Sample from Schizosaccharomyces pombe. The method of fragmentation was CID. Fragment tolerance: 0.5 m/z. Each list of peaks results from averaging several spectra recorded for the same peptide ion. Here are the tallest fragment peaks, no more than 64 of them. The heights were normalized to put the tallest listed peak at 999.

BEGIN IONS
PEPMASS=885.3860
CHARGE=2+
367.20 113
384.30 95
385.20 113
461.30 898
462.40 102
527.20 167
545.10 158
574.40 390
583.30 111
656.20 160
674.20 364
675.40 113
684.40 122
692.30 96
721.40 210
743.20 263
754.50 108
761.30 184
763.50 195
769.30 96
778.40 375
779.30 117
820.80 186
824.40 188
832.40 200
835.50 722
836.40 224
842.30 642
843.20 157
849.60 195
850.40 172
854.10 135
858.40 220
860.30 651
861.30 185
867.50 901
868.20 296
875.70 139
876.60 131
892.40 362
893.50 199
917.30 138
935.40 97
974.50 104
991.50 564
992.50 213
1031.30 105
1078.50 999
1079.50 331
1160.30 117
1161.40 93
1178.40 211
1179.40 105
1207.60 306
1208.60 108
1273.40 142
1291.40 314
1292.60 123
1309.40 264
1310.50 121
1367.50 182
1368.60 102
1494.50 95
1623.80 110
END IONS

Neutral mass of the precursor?
It is 1768.757 Da, since (m/z − 1.00728) × 2 gives that value.

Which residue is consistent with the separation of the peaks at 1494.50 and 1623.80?
Between the peaks lies a gap of 129.30, matching glutamate (E), for which the residue mass is 129.04.

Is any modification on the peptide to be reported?
Yes, carbamidomethylation on C5.

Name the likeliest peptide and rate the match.
EDGTC[+57.0215]ESVGGGFIGQEK (almost certain, 99%)

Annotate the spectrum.
m/z 1078.50: y11
m/z 461.30: y4
m/z 835.50: y8
m/z 860.30: b8-H2O
m/z 991.50: y10
m/z 574.40: y5
m/z 778.40: y7
m/z 674.20: b6-H2O
m/z 892.40: y9
m/z 1079.50: y11 isotope
m/z 1291.40: b13-H2O
m/z 1207.60: y12
m/z 1309.40: b13
m/z 836.40: y8 isotope
m/z 1178.40: b12-H2O
m/z 721.40: y6
m/z 893.50: y9 isotope
m/z 763.50: y15^2+
m/z 820.80: y16^2+
m/z 861.30: b8-H2O isotope
m/z 761.30: b7-H2O or y7-NH3
m/z 1367.50: y13
m/z 545.10: b5-H2O
m/z 917.30: b9-H2O
m/z 1292.60: b13-H2O isotope
m/z 684.40: y13^2+
m/z 1310.50: b13 isotope
m/z 385.20: b4-H2O
m/z 1623.80: b16
m/z 1208.60: y12 isotope
m/z 1179.40: b12-H2O isotope
m/z 1031.30: b11-H2O
m/z 974.50: y10-NH3 or b10-H2O
m/z 1368.60: y13 isotope
m/z 462.40: y4 isotope
m/z 935.40: b9
m/z 692.30: b6
m/z 1494.50: b15

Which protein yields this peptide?
RuvB-like helicase 1 (rvb1, Q9C0X6), residues 29 to 45.

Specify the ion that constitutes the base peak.
The ion at m/z 1078.50 is y11, corresponding to the last 11 residues (SVGGGFIGQEK), charge 1+.

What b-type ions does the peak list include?
b6, b9, b13, b15 and b16.